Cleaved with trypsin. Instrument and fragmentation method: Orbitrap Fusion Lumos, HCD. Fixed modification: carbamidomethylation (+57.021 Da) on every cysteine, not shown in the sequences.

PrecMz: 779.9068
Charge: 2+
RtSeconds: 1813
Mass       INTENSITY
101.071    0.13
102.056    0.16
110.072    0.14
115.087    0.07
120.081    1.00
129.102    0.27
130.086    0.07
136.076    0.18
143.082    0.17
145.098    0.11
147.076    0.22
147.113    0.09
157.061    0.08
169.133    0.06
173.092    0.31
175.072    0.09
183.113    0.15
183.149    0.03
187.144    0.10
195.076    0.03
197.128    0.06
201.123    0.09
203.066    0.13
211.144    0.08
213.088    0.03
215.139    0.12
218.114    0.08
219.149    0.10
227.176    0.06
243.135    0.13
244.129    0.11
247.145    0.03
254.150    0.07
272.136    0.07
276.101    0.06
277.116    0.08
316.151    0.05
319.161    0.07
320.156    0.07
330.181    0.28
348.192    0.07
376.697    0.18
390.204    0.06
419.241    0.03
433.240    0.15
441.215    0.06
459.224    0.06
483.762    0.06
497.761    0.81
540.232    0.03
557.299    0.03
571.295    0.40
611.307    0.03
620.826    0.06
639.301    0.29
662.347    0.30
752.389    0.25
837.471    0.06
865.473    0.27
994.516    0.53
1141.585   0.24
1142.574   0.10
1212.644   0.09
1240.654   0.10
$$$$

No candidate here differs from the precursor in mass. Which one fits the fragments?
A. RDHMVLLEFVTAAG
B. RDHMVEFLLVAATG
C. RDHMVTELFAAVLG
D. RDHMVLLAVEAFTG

A. Matched b and y ions: 15 for A, 8 for B, 3 for C and 6 for D.

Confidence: 0.99
Ion assignments:
147.076 y2
218.114 y3
319.161 y4
272.136 b2
540.232 b4
639.301 b5
752.389 b6
865.473 b7
433.240 b7 2+
994.516 b8
497.761 b8 2+
1141.585 b9
571.295 b9 2+
1240.654 b10
620.826 b10 2+
662.347 b11-H2O 2+
611.307 a5
115.087 int. AA-CO
143.082 int. AA
145.098 int. TA-CO
173.092 int. TA
183.113 int. VT-H2O
201.123 int. VT
215.139 int. LE-CO
219.149 int. FV-CO
227.176 int. LL
243.135 int. LE
244.129 int. TAA
247.145 int. FV
277.116 int. EF
330.181 int. FVT-H2O
348.192 int. FVT
390.204 int. LEF
102.056 imm. E
110.072 imm. H
120.081 imm. F